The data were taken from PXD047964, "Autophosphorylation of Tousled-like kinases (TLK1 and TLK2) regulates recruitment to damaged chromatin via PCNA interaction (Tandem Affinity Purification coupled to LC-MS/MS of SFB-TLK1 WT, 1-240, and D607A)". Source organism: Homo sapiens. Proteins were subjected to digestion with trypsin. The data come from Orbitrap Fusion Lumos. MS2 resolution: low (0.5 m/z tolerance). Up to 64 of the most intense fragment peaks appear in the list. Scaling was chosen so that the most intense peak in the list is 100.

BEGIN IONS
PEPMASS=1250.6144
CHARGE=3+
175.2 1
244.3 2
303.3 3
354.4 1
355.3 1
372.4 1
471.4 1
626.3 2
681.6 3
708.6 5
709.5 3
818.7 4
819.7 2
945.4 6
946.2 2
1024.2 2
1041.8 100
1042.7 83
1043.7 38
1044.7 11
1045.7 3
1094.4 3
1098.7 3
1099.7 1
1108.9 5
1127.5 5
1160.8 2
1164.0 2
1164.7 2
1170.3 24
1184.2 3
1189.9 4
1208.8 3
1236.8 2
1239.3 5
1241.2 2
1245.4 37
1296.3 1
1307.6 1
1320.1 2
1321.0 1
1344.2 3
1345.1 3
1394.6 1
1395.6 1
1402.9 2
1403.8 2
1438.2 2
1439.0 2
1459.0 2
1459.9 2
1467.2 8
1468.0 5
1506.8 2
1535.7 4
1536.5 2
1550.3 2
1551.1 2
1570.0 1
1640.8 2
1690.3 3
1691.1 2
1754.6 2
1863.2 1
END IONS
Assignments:
* 681.6 = y(6)
* 818.7 = y(7)
* 819.7 = y(7) 13C
* 1108.9 = y(32)^3
* 1160.8 = b(11)
* 1344.2 = y(26)^2
* 1467.2 = b(29)^2
* 1535.7 = b(30)^2
Peptide: SPQNSHSHSTPSSSVRPN[Deamidated]SPSPTALAFGDHPIVQPK - 60%; other - 40%
Neutral mass: 3748.821 Da